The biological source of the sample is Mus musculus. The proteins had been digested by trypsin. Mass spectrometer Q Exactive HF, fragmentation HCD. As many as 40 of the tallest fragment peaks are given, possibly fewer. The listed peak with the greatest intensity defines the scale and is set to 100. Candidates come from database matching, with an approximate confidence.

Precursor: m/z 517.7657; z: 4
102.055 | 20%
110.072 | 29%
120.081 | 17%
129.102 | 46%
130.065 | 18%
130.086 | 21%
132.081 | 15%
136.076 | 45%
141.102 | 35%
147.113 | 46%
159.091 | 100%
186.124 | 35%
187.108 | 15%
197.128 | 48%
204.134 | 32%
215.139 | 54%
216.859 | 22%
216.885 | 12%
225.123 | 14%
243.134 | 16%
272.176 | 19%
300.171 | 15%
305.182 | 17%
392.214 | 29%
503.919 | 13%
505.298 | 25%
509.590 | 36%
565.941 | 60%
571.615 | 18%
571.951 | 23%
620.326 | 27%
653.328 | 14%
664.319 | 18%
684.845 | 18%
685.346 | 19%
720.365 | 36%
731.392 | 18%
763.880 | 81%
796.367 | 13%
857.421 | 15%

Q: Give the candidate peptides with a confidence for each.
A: ELLWSAEHRSQPELSTGK - very high

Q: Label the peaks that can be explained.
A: 102.055 is a1, 110.072 is imm. H, 129.102 is y1-H2O, 130.086 is y1-NH3, 147.113 is y1, 159.091 is imm. W, 186.124 is y2-H2O, 187.108 is y2-NH3, 204.134 is y2, 215.139 is a2, 225.123 is b2-H2O, 243.134 is b2, 272.176 is LW-CO internal, 300.171 is LW internal, 305.182 is y3, 392.214 is y4, 505.298 is y5, 509.590 is y14^3, 571.615 is y15^3, 571.951 is y15^3 iso1, 620.326 is y11^2, 684.845 is y12^2, 685.346 is y12^2 iso1, 720.365 is y13^2, 731.392 is y7, 763.880 is y14^2